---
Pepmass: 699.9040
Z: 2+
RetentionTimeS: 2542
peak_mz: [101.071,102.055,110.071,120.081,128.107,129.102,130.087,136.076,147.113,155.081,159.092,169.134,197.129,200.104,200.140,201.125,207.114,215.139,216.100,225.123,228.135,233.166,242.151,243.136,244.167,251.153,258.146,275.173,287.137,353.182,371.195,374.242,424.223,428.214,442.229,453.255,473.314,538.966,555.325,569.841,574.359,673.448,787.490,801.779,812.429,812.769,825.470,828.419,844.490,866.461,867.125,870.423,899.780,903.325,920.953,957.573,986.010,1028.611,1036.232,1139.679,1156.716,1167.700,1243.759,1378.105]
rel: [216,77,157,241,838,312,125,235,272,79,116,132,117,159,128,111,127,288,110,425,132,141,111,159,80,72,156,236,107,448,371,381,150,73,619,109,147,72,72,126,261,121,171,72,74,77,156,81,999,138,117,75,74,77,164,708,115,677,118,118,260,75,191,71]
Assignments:
101.071,imm(Q)
128.107,a1
129.102,y1-18
130.087,y1-17
147.113,y1
200.104,internal-QA
200.140,internal-VQ-28
201.125,internal-VT
215.139,a2
216.100,internal-SQ
225.123,b2-18
228.135,internal-VQ
242.151,internal-ALG
243.136,b2
258.146,y2-17
275.173,y2
287.137,internal-SQA
353.182,b3-18
371.195,b3
374.242,y3
424.223,b4-18
442.229,b4
473.314,y4
555.325,b5
569.841,y11-18^2
574.359,y5
844.490,y8
957.573,y9
1028.611,y10
Top candidate: [Acetyl]-LSQALGNVTVVQK
Estimated confidence: confident, 99%
PTMs: acetylation on the N-terminus | Molecular formula: C61H107N17O20 | Precursor mass error: +4.0 ppm | Source protein: ATP-dependent (S)-NAD(P)H-hydrate dehydratase (NAXD, Q8IW45) | Protein's organism: Homo sapiens

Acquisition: The sample was obtained from Homo sapiens. Proteolysis: trypsin. Frag. method: HCD.